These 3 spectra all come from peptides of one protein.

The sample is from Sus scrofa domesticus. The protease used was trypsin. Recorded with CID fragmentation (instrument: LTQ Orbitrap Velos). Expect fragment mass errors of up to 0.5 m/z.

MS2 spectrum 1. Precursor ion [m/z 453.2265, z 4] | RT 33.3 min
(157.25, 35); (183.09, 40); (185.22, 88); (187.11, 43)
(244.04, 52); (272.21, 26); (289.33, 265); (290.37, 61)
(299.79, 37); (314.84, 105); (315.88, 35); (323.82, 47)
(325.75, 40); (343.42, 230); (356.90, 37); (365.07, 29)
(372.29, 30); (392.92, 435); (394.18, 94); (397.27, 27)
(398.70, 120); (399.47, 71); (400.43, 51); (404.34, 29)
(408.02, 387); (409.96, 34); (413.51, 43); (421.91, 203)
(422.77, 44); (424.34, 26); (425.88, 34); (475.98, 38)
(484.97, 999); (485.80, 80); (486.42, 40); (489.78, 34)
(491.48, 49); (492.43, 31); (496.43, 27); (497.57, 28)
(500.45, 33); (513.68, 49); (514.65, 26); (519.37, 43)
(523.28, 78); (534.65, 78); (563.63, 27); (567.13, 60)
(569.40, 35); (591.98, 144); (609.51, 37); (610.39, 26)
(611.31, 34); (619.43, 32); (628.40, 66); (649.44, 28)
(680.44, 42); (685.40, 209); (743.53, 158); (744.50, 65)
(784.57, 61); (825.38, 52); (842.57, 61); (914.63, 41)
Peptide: DQRIDDVAIVGHSDNR
Confidence: confident
Fragment ions: 289.33 = y_2; 404.34 = y_3; 491.48 = y_4; 685.40 = y_6; 343.42 = y_6^2; 392.92 = y_7^2; 484.97 = y_9^2; 649.44 = y_12^2; 743.53 = b_6; 842.57 = b_7; 421.91 = b_7^2; 157.25 = y_1-H2O; 496.43 = b_4-NH3; 314.84 = b_5^2 or y_5^2; 591.98 = b_11^2 or y_11^2; 744.50 = b_6 13C

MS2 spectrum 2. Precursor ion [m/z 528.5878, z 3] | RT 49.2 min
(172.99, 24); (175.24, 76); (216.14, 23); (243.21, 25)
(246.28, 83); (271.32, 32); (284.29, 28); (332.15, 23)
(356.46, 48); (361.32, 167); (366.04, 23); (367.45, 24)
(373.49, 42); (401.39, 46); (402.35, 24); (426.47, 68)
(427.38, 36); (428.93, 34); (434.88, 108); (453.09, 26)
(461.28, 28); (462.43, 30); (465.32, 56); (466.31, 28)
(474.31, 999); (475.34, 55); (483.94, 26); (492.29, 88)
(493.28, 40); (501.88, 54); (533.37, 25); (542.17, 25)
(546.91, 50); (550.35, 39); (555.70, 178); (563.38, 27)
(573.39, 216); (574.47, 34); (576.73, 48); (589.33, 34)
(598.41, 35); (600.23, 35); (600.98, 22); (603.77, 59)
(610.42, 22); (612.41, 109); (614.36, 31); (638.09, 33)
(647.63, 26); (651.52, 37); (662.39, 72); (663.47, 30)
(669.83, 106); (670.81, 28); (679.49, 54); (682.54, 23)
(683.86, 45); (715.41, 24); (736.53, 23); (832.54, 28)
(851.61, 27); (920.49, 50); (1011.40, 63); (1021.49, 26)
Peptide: DHLLAEGDC[Carbamidomethyl]VLDAR
Confidence: confident
Fragment ions: 175.24 = y_1; 246.28 = y_2; 361.32 = y_3; 474.31 = y_4; 573.39 = y_5; 550.35 = b_5; 679.49 = b_6; 736.53 = b_7; 851.61 = b_8; 555.70 = b_10^2; 612.41 = b_11^2; 669.83 = b_12^2; 475.34 = y_4 13C; 574.47 = y_5 13C

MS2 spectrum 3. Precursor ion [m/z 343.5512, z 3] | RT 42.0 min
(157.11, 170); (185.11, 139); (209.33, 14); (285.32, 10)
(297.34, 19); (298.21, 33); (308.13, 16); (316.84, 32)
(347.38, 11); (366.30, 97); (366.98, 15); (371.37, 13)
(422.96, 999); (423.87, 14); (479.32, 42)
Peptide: ALLVLMGRR
Confidence: confident
Fragment ions: 316.84 = y_5^2; 366.30 = y_6^2; 422.96 = y_7^2; 479.32 = y_8^2; 185.11 = b_2; 298.21 = b_3; 157.11 = a_2 or y_1-H2O

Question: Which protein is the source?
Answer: Profilin (PFN3, K4IWU4).

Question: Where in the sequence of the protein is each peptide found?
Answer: DQRIDDVAIVGHSDNR (14-29), DHLLAEGDCVLDAR (76-89), ALLVLMGRR (106-114).

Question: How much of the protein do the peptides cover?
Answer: 39 out of 137 residues (28%).